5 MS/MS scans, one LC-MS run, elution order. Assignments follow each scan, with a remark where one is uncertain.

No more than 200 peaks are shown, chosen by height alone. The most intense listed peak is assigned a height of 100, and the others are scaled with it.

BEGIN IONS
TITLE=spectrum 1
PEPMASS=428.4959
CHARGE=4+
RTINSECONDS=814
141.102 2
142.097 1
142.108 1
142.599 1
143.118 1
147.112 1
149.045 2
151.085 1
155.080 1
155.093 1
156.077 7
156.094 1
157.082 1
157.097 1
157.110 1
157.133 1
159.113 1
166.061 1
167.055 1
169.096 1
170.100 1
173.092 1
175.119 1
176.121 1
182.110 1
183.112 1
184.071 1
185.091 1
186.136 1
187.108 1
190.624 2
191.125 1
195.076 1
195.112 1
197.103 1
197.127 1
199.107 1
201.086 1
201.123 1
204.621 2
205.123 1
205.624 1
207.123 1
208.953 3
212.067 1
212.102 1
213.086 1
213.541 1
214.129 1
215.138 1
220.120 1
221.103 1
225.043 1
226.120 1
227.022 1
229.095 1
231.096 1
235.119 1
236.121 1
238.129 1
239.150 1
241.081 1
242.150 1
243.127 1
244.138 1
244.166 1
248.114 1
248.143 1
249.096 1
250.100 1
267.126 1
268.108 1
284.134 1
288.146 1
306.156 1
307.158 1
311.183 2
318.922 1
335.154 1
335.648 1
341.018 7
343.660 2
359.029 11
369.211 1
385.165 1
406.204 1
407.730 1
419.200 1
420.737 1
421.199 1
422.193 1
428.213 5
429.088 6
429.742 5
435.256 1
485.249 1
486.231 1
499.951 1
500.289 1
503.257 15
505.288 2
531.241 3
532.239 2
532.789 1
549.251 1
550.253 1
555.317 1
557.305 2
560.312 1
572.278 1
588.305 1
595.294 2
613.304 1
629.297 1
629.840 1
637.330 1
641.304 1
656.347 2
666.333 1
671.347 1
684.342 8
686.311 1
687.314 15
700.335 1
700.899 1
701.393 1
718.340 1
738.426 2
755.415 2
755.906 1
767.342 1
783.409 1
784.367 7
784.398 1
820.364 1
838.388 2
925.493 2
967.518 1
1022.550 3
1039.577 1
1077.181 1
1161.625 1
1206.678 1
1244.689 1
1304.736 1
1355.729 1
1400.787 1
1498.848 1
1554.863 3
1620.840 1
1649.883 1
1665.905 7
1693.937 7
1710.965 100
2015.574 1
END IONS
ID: LTEILELLVAAGYFR as its M+3 isotope (prob. 0.70)
Peak labels:
| m/z | ion |
|---|---|
| 175.119 | y1 |
| 176.121 | y1 M+1 |
| 197.127 | b2-H2O |
| 215.138 | b2 |
| 243.127 | y3++ |
| 307.158 | y5++ |
| 485.249 | y3 |
| 505.288 | y9++ |
| 613.304 | y5 |
| 684.342 | y6 |
| 783.409 | y7 |

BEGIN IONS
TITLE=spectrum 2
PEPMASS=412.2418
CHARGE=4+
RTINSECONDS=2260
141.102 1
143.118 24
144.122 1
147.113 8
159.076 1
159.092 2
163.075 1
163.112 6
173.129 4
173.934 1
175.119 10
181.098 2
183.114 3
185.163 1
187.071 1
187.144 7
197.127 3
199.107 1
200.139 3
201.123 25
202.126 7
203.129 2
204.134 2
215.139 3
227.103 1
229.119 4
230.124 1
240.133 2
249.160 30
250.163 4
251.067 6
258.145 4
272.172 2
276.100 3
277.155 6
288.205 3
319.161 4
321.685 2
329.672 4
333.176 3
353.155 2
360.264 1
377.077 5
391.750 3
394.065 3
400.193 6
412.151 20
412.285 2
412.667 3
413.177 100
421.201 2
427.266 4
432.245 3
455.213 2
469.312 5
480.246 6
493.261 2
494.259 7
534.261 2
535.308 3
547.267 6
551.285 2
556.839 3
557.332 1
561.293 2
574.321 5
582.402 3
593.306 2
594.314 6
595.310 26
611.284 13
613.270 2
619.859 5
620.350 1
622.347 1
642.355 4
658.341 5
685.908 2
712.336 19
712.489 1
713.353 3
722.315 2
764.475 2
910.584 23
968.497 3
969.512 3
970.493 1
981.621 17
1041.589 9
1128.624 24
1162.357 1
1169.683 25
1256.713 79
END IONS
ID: IYISGMAPRPSLAK(me)K (prob. 0.75); or IYISGMAPRPSLAKK(me) (prob. 0.05); or IYISGMAPR(me)PSLAKK (prob. 0.05)
Peak labels (first sequence):
| m/z | ion |
|---|---|
| 147.113 | y1 |
| 240.133 | int(ISG-H2O) |
| 249.160 | a2 |
| 250.163 | a2 M+1 |
| 258.145 | int(ISG) |
| 276.100 | int(SGM) |
| 277.155 | b2 |
| 360.264 | y3 |
| 556.839 | y10++ |
| 619.859 | y12-H2O++ |
| 620.350 | y12-NH3++ |
| 910.584 | y8 |
| 981.621 | y9 |
| 1169.683 | y11 |
| 1256.713 | y12 |

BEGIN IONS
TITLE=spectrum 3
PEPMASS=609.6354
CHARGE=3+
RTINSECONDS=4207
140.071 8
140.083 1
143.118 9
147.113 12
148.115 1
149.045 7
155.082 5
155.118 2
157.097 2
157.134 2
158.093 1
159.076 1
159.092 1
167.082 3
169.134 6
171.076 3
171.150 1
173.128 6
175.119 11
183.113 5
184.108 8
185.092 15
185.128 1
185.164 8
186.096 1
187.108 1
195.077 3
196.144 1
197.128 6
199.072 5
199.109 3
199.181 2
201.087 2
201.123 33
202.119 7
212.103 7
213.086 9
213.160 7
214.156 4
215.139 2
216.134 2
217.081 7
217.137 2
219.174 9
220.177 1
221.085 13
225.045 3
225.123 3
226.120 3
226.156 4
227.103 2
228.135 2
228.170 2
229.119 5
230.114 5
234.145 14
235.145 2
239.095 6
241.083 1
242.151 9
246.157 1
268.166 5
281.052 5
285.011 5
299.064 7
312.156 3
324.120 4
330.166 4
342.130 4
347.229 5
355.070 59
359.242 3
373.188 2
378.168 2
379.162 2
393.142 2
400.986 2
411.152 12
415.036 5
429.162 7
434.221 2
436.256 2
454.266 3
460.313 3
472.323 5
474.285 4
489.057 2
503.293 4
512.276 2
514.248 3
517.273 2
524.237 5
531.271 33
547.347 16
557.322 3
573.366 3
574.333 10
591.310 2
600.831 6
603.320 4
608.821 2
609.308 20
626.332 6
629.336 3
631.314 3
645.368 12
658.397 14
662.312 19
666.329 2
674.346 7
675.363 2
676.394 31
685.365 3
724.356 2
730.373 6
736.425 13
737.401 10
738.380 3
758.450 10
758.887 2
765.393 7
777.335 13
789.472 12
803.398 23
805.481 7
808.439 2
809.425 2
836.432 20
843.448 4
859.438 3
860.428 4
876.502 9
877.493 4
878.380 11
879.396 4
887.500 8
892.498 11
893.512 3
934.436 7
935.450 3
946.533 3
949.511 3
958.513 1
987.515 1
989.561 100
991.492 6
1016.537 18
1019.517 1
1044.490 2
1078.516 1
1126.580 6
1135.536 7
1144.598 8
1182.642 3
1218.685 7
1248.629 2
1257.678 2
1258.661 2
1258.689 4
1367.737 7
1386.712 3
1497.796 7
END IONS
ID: VPPEWK(fo)ALTDMPQMR (prob. 0.40)
Peak labels:
| m/z | ion |
|---|---|
| 158.093 | y1-NH3 |
| 159.092 | imm W |
| 169.134 | a2 |
| 175.119 | y1 |
| 197.128 | b2 |
| 434.221 | y3 |
| 514.248 | y4-NH3 |
| 517.273 | b9-NH3++ |
| 531.271 | y4 |
| 662.312 | y5 |
| 737.401 | a6 |
| 765.393 | b6 |
| 777.335 | y6 |
| 808.439 | a7 |
| 836.432 | b7 |
| 878.380 | y7 |
| 949.511 | b8 |
| 1044.490 | y9-H2O |

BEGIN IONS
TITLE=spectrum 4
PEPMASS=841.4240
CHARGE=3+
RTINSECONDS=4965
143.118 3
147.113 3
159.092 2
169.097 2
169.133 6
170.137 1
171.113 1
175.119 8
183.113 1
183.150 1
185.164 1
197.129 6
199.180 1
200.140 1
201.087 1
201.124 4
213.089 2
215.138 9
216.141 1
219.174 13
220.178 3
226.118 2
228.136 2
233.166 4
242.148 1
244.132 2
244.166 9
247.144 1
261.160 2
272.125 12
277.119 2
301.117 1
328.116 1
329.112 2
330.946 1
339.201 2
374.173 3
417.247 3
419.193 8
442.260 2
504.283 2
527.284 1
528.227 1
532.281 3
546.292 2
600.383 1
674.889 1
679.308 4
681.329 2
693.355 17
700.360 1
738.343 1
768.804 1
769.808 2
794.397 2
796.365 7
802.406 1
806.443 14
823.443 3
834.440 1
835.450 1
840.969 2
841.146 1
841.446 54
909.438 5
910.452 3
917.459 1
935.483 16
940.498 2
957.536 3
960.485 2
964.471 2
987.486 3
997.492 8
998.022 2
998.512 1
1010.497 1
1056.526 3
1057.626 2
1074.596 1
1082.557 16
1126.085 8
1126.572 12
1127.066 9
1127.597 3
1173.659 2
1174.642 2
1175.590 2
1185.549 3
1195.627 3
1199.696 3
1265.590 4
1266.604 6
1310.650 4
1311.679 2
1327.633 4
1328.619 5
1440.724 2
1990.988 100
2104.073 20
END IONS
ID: GDVFIPRQPSN(deam)DLFEIFEIER (prob. 0.70); or GDVFIPRQ(deam)PSNDLFEIFEIER (prob. 0.25); or GDVFIPR(cit)QPSNDLFEIFEIER (prob. 0.05)
Peak labels (first sequence):
| m/z | ion |
|---|---|
| 175.119 | y1 |
| 226.118 | int(QP) |
| 233.166 | int(FI-CO) |
| 244.132 | a3 |
| 247.144 | int(VF) |
| 261.160 | int(FI) |
| 272.125 | b3 |
| 277.119 | int(FE) |
| 417.247 | y3 |
| 419.193 | b4 |
| 504.283 | a5 |
| 528.227 | int(PSN(deam)DL) |
| 532.281 | b5 |
| 546.292 | y4 |
| 681.329 | int(PRQPSN(deam)) |
| 693.355 | y5 |
| 794.397 | b14++ |
| 806.443 | y6 |
| 917.459 | y7-H2O |
| 935.483 | y7 |
| 987.486 | y16-NH3++ |
| 1082.557 | y8 |
| 1126.085 | y18++ |
| 1195.627 | y9 |
| 1310.650 | y10 |
| 1327.633 | b12 |
| 1440.724 | b13 |
| 1990.988 | y16 |
| 2104.073 | y17 |

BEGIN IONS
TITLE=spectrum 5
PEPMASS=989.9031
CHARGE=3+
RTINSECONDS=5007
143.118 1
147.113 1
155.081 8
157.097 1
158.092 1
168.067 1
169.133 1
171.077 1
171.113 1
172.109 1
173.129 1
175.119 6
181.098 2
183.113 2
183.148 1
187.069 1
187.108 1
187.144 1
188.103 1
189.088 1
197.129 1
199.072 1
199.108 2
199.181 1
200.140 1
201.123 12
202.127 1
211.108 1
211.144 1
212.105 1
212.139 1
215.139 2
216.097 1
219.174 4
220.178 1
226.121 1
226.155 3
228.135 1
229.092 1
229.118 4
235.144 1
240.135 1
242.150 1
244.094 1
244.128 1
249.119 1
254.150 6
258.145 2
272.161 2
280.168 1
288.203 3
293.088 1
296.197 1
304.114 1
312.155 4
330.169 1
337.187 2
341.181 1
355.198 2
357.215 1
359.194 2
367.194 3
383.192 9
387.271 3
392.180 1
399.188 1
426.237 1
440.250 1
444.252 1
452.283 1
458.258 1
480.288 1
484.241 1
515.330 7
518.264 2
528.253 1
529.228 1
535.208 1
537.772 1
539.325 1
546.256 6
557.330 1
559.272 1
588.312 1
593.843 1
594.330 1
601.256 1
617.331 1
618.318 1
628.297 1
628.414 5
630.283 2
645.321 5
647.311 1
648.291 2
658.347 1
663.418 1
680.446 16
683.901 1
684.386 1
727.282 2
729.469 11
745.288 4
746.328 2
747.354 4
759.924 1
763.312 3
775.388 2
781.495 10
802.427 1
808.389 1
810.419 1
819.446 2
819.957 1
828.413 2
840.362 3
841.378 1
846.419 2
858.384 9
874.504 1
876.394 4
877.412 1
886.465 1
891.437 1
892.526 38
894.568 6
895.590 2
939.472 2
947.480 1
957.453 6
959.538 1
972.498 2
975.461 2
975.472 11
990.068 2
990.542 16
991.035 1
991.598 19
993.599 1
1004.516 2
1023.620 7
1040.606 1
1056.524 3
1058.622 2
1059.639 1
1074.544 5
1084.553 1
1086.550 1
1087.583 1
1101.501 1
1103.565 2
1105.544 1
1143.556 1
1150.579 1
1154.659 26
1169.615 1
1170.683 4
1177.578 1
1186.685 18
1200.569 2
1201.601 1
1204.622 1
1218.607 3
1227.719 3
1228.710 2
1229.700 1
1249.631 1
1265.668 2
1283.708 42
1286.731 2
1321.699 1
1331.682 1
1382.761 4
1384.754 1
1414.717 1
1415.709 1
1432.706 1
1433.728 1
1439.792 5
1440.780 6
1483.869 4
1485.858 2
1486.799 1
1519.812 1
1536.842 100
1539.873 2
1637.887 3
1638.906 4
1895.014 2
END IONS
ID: VTLATLK(me)MSVQPTVSLGGFEITPPVVLR (prob. 0.35)
Peak labels:
| m/z | ion |
|---|---|
| 158.092 | y1-NH3 |
| 173.129 | a2 |
| 175.119 | y1 |
| 183.113 | b2-H2O |
| 201.123 | b2 |
| 202.127 | b2 M+1 |
| 228.135 | int(LGG) |
| 240.135 | int(SLG-H2O) |
| 258.145 | int(SLG) |
| 288.203 | y2 |
| 296.197 | b3-H2O |
| 357.215 | int(VSLG) |
| 387.271 | y3 |
| 426.237 | int(VQPT) |
| 480.288 | b9++ |
| 593.843 | b11++ |
| 663.418 | y6-NH3 |
| 680.446 | y6 |
| 683.901 | b13-H2O++ |
| 684.386 | b13-NH3++ |
| 781.495 | y7 |
| 894.568 | y8 |
| 1023.620 | y9 |
| 1040.606 | b10-H2O |
| 1058.622 | b10 |
| 1170.683 | y10 |
| 1186.685 | b11 |
| 1227.719 | y11 |
| 1283.708 | y24-NH3++ |
| 1483.869 | b14 |

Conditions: The sample was obtained from Homo sapiens. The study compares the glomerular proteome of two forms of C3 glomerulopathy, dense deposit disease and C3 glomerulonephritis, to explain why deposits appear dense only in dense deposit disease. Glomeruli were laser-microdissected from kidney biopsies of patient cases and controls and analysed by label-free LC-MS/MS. FFPE kidney sections; glomeruli laser-microdissected, heat-extracted in Tris/zwittergent, reduced (TCEP), alkylated, trypsin/LysC digested; nanoLC C18 80-min gradient, DDA on Orbitrap Exploris 480 or Q Exactive HF. Sample conditions: material: laser-microdissected glomeruli (FFPE kidney biopsy); clinical group: C3 glomerulonephritis. Proteolytic enzyme: trypsin.